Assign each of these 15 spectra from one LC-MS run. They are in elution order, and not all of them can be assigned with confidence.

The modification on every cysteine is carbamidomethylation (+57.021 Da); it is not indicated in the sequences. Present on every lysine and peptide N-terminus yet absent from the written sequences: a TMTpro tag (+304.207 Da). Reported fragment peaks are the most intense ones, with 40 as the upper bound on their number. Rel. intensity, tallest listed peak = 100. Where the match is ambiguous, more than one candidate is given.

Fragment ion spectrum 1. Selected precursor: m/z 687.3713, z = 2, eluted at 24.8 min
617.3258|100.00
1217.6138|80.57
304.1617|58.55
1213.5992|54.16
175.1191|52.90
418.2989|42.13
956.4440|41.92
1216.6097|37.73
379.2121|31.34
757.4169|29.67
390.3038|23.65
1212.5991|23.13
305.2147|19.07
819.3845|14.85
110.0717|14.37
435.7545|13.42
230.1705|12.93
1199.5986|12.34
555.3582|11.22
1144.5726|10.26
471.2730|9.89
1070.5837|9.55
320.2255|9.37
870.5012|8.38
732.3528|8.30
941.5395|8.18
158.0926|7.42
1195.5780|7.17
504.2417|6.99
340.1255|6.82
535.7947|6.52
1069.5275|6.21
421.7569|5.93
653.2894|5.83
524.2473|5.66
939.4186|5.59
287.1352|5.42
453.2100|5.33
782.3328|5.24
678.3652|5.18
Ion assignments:
175.1191 → y1
304.1617 → y2
504.2417 → y4
617.3258 → y5
732.3528 → y6
819.3845 → y7
956.4440 → y8
418.2989 → b1
555.3582 → b2
757.4169 → b4
379.2121 → b4 2+
870.5012 → b5
435.7545 → b5 2+
941.5395 → b6
471.2730 → b6 2+
1070.5837 → b7
535.7947 → b7 2+
158.0926 → y1-NH3
287.1352 → y2-NH3
939.4186 → y8-NH3
390.3038 → a1
678.3652 → prec-H2O 2+
340.1255 → internal-HSD
453.2100 → internal-HSDL
110.0717 → immonium H
305.2147 → tag ion
Peptide: IHSDLAEER 0.99

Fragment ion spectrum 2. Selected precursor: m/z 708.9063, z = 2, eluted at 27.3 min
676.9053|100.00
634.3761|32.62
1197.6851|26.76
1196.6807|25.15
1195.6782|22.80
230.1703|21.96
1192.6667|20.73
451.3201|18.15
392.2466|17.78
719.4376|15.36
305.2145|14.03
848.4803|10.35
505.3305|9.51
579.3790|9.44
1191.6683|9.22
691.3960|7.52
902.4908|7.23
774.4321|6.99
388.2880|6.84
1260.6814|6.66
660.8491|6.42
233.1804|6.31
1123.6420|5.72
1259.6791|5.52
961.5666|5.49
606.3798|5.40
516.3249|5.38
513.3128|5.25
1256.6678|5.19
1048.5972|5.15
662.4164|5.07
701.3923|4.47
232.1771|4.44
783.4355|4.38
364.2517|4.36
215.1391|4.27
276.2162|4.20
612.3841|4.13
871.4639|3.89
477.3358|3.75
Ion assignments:
451.3201 → y1
579.3790 → y2
783.4355 → y4
392.2466 → b1
505.3305 → b2
634.3761 → b3
691.3960 → b4
662.4164 → y3-CH4SO
719.4376 → y4-CH4SO
848.4803 → y5-CH4SO
961.5666 → y6-CH4SO
774.4321 → b5-CH4SO
902.4908 → b6-CH4SO
364.2517 → a1
477.3358 → a2
606.3798 → a3
676.9053 → prec-CH4SO 2+
305.2145 → tag ion
Peptide: SLEGM[Oxidation]QK 0.99

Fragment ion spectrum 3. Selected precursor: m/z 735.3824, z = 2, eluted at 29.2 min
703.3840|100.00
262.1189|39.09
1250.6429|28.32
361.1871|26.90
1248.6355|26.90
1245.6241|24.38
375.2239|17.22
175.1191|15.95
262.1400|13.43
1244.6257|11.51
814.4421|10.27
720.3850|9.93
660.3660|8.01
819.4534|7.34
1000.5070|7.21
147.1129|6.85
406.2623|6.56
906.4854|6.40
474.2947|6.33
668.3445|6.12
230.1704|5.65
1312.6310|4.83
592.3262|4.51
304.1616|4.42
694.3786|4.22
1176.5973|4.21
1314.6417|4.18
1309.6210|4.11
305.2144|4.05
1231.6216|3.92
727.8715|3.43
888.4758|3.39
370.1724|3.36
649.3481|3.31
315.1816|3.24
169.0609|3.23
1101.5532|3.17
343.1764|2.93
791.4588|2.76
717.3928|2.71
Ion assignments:
175.1191 → y1
304.1616 → y2
406.2623 → b1
592.3262 → b3
649.3481 → b4
720.3850 → b5
819.4534 → b6
906.4854 → b7
814.4421 → y8-CH4SO
1000.5070 → y10-CH4SO
888.4758 → b7-H2O
791.4588 → a6
703.3840 → prec-CH4SO 2+
305.2144 → tag ion
Peptide: TGEGAVSLM[Oxidation]ER 0.90

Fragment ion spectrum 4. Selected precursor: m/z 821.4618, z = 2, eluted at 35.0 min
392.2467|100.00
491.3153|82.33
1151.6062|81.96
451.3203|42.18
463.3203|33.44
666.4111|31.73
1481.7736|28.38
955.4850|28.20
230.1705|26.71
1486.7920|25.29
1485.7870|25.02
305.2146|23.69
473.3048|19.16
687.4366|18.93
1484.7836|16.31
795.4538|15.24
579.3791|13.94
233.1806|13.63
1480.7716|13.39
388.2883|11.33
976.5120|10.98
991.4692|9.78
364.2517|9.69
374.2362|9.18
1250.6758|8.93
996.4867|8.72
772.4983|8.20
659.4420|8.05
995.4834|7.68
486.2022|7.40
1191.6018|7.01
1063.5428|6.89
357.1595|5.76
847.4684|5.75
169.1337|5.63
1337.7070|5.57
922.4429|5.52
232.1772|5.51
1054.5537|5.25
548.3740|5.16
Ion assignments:
451.3203 → y1
579.3791 → y2
666.4111 → y3
795.4538 → y4
955.4850 → y5
1054.5537 → y6
1151.6062 → y7
1250.6758 → y8
392.2467 → b1
491.3153 → b2
687.4366 → b4
847.4684 → b5
976.5120 → b6
1063.5428 → b7
1191.6018 → b8
473.3048 → b2-H2O
364.2517 → a1
463.3203 → a2
659.4420 → a4
357.1595 → internal-PVC
486.2022 → internal-PVCE
305.2146 → tag ion
Peptide: SVPVCESQK 0.99

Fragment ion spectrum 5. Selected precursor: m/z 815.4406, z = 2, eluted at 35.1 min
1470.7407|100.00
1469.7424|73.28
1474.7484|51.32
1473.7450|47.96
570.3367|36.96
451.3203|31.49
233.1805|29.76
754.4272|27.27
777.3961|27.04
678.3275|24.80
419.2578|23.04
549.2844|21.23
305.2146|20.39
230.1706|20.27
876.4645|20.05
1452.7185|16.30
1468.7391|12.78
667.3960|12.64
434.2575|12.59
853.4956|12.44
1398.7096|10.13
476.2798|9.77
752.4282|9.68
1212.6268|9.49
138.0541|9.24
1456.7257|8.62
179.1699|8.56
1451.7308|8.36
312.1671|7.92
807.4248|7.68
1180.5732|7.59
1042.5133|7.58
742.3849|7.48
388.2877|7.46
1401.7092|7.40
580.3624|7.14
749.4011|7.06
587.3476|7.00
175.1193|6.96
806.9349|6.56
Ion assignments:
451.3203 → y1
580.3624 → y2
667.3960 → y3
754.4272 → y4
853.4956 → y5
434.2575 → b1
549.2844 → b2
678.3275 → b3
777.3961 → b4
876.4645 → b5
749.4011 → a4
806.9349 → prec-NH3 2+
305.2146 → tag ion
Peptide: EDEVVSSEK 0.90

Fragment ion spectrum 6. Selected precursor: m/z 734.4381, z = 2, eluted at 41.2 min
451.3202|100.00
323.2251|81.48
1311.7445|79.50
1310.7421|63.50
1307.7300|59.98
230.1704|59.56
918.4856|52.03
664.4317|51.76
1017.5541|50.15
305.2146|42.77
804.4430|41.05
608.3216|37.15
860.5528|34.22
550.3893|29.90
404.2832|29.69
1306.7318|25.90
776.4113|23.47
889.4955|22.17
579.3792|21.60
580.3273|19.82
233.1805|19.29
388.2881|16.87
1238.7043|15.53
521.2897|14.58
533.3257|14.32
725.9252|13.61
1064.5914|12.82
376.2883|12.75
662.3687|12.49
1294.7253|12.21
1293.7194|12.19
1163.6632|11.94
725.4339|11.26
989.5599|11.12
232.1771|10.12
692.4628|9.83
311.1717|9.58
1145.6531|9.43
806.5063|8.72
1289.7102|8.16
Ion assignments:
451.3202 → y1
579.3792 → y2
692.4628 → y3
806.5063 → y4
1064.5914 → y6
404.2832 → b1
533.3257 → b2
662.3687 → b3
776.4113 → b4
889.4955 → b5
1017.5541 → b6
376.2883 → a1
989.5599 → a6
725.4339 → prec-H2O 2+
725.9252 → prec-NH3 2+
305.2146 → tag ion
Peptide: VEENIQK 0.99

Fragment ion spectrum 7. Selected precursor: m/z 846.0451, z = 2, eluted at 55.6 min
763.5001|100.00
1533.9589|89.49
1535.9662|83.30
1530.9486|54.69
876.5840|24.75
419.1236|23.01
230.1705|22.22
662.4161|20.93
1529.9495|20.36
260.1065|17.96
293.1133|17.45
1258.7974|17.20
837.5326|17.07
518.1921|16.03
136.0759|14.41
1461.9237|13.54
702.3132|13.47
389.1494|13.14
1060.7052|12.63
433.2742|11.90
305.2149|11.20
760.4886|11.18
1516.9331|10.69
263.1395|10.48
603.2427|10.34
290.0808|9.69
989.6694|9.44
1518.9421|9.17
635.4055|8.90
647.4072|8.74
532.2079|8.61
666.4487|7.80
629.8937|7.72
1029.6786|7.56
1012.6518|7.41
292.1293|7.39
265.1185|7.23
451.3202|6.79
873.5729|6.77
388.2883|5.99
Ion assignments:
451.3202 → y1
662.4161 → y4
433.2742 → b1
647.4072 → b3
760.4886 → b4
873.5729 → b5
1029.6786 → b6
1012.6518 → b6-NH3
837.5326 → prec-NH3 2+
305.2149 → tag ion
Peptide: QTLLLRPGGK 0.90

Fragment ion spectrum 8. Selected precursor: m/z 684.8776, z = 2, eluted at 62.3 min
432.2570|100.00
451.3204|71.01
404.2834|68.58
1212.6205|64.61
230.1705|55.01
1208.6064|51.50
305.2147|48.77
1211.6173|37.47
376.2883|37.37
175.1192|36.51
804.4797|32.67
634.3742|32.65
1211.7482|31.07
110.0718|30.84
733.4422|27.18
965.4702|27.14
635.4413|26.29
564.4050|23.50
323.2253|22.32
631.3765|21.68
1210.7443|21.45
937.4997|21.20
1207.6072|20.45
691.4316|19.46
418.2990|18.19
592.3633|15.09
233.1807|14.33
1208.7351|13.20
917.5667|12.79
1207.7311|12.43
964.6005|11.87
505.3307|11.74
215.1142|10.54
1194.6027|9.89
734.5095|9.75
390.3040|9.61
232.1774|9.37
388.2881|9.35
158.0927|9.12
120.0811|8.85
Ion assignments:
175.1192 → y1
432.2570 → y4
965.4702 → y9
404.2834 → b1
592.3633 → b3
691.4316 → b4
937.4997 → b6
158.0927 → y1-NH3
215.1142 → y2-NH3
376.2883 → a1
305.2147 → tag ion
Peptide: VSTVMDTVGR 0.98
Likely interfering peptide: VTEVALK, 2+, precursor 684.44. Ions: y1 451.3204, b2 505.3307, y2 564.4050, b3 634.3742, y3 635.4413, b4 733.4422, y4 734.5095, b5 804.4797, b6 917.5667, y6 964.6005

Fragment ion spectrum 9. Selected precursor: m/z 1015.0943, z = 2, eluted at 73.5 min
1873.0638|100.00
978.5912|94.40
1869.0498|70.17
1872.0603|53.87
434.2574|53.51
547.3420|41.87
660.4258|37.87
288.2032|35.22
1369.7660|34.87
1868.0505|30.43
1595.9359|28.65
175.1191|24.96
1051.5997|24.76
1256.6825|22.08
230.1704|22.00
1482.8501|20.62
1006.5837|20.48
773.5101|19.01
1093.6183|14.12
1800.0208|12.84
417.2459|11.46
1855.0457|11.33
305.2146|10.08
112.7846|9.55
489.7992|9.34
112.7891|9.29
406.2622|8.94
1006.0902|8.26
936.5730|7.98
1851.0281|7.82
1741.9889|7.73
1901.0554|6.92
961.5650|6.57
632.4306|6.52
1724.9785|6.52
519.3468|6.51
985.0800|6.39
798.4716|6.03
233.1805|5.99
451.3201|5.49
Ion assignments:
175.1191 → y1
288.2032 → y2
417.2459 → y3
978.5912 → y5
489.7992 → y5 2+
1093.6183 → y6
1256.6825 → y7
1369.7660 → y8
1482.8501 → y9
1595.9359 → y10
798.4716 → y10 2+
434.2574 → b1
547.3420 → b2
660.4258 → b3
773.5101 → b4
936.5730 → b5
1051.5997 → b6
1741.9889 → b9
961.5650 → y5-NH3
406.2622 → a1
519.3468 → a2
632.4306 → a3
1006.0902 → prec-H2O 2+
1006.5837 → prec-NH3 2+
305.2146 → tag ion
Peptide: ELILYDKEEIR 0.50 / ELILYDKEELR 0.50
The I/L forms fit the peaks equally well.

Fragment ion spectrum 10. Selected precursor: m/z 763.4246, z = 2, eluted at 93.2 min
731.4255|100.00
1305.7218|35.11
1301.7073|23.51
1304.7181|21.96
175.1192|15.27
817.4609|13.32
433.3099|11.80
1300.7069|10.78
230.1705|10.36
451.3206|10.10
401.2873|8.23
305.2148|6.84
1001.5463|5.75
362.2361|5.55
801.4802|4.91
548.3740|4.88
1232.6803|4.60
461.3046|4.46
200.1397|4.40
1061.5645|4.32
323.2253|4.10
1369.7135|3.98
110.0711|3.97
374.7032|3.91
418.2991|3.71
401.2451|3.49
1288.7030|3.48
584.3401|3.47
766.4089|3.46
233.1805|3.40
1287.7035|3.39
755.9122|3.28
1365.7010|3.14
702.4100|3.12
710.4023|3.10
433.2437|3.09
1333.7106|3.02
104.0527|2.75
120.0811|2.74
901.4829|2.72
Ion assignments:
175.1192 → y1
401.2873 → y3
362.2361 → b1
461.3046 → b2
766.4089 → b5
1001.5463 → y9-CH4SO
702.4100 → b5-CH4SO
801.4802 → b6-CH4SO
1061.5645 → b8-CH4SO
1333.7106 → b10-H2O
433.3099 → a2
731.4255 → prec-CH4SO 2+
104.0527 → immonium M
305.2148 → tag ion
Peptide: GVGTM[Oxidation]VMELIR 0.90

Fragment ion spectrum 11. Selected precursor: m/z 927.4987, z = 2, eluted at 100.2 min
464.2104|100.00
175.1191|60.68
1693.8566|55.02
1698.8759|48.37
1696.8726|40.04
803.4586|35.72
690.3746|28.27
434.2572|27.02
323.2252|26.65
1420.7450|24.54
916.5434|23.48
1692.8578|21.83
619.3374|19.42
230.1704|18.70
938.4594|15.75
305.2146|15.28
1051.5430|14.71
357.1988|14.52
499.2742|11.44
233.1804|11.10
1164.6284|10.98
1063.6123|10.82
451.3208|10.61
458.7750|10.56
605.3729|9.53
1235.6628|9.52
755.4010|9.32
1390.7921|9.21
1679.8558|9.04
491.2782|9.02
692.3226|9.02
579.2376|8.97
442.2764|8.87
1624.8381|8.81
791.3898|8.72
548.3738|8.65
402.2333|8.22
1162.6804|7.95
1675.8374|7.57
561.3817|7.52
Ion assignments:
175.1191 → y1
464.2104 → y4
579.2376 → y5
692.3226 → y6
791.3898 → y7
938.4594 → y8
1051.5430 → y9
1164.6284 → y10
1235.6628 → y11
1420.7450 → y13
434.2572 → b1
491.2782 → b2
619.3374 → b3
690.3746 → b4
803.4586 → b5
916.5434 → b6
1063.6123 → b7
1162.6804 → b8
1390.7921 → b10
305.2146 → tag ion
Peptide: EGQAIIFVIDSSDR 0.99

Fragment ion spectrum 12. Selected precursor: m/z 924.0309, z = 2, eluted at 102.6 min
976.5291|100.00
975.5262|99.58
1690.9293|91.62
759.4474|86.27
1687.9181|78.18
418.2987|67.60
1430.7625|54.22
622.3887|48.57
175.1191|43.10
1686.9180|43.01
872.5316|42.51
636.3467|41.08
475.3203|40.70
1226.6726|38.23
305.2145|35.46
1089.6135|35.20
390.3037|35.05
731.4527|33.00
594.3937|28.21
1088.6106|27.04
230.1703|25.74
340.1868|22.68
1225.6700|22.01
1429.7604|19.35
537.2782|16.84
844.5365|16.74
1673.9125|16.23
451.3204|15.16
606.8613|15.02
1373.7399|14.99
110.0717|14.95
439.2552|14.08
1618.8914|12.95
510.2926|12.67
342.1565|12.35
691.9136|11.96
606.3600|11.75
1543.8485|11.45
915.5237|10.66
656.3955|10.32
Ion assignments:
175.1191 → y1
537.2782 → y4
636.3467 → y5
975.5262 → y8
1088.6106 → y9
1225.6700 → y10
1429.7604 → y12
418.2987 → b1
475.3203 → b2
622.3887 → b3
759.4474 → b4
872.5316 → b5
606.3600 → b8 2+
390.3037 → a1
594.3937 → a3
731.4527 → a4
844.5365 → a5
915.5237 → prec-NH3 2+
340.1868 → internal-PLE
342.1565 → internal-GFH
439.2552 → internal-PLEV
510.2926 → internal-PLEVA
110.0717 → immonium H
305.2145 → tag ion
606.8613 → b8 2+ M+1
976.5291 → y8 M+1
1089.6135 → y9 M+1
Peptide: LGFHLPLEVAYQR 0.99

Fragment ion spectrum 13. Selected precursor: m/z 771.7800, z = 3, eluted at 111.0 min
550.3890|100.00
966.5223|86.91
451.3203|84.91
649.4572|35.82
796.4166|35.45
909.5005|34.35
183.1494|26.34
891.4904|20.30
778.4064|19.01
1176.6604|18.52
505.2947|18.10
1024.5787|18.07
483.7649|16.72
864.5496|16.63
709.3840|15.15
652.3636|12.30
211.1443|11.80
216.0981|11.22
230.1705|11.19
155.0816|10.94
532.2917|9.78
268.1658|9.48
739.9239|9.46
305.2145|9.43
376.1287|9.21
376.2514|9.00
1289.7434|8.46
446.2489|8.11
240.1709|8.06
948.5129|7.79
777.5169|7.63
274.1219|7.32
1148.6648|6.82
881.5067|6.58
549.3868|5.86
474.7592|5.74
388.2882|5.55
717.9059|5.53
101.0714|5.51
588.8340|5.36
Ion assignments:
451.3203 → y1
550.3890 → y2
649.4572 → y3
777.5169 → y4
864.5496 → y5
1024.5787 → y6
376.2514 → b1
505.2947 → b2
652.3636 → b3
709.3840 → b4
796.4166 → b5
909.5005 → b6
966.5223 → b7
1176.6604 → b9
1289.7434 → b10
778.4064 → b5-H2O
891.4904 → b6-H2O
948.5129 → b7-H2O
881.5067 → a6
1148.6648 → a9
155.0816 → internal-GP
183.1494 → internal-PL-CO
211.1443 → internal-PL
216.0981 → internal-SQ
268.1658 → internal-LGP
274.1219 → internal-LC
376.1287 → internal-CSQ
101.0714 → immonium Q
305.2145 → tag ion
Peptide: AEFGSLGPLLCSQVVK 0.99

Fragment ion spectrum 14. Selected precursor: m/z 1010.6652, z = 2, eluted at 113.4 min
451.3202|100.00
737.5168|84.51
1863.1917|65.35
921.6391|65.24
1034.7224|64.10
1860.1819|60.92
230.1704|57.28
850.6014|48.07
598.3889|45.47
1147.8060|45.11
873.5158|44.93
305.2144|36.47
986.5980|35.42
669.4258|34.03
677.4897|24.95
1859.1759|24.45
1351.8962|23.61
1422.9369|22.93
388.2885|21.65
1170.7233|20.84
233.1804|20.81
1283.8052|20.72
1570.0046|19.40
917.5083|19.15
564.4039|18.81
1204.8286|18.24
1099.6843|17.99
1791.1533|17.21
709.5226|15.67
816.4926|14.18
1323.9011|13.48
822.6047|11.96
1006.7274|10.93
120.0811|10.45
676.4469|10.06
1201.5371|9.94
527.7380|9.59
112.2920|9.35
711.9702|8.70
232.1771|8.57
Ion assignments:
451.3202 → y1
598.3889 → y2
669.4258 → y3
816.4926 → y4
873.5158 → y5
986.5980 → y6
1099.6843 → y7
1170.7233 → y8
1283.8052 → y9
737.5168 → b1
850.6014 → b2
921.6391 → b3
1034.7224 → b4
1147.8060 → b5
1204.8286 → b6
1351.8962 → b7
676.4469 → b7 2+
1422.9369 → b8
711.9702 → b8 2+
1570.0046 → b9
709.5226 → a1
822.6047 → a2
1006.7274 → a4
1323.9011 → a7
120.0811 → immonium F
305.2144 → tag ion
Peptide: KIAILGFAFK 0.99

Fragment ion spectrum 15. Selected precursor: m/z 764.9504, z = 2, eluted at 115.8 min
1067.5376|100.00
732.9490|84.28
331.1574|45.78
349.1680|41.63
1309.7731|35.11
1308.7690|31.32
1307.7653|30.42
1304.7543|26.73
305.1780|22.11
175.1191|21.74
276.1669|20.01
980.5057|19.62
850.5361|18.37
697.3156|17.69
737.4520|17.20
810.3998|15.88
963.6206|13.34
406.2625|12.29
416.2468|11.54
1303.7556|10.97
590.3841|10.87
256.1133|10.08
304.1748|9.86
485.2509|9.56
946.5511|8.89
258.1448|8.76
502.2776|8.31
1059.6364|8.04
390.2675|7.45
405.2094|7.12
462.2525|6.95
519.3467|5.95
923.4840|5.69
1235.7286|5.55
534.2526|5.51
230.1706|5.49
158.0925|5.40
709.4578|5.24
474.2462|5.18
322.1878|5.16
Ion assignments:
175.1191 → y1
322.1878 → y2
406.2625 → b1
519.3467 → b2
590.3841 → b3
737.4520 → b4
850.5361 → b5
963.6206 → b6
158.0925 → y1-NH3
304.1748 → y2-H2O
502.2776 → y4-CH4SO
946.5511 → y8-CH4SO
1059.6364 → y9-CH4SO
709.4578 → a4
732.9490 → prec-CH4SO 2+
Peptide: TIAFLLPM[Oxidation]FR 0.90

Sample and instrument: The sample: organism: Homo sapiens; influenza A virus; strain: A549; material: cells; fraction: F13. The digest was prepared with trypsin. Fragmented using HCD.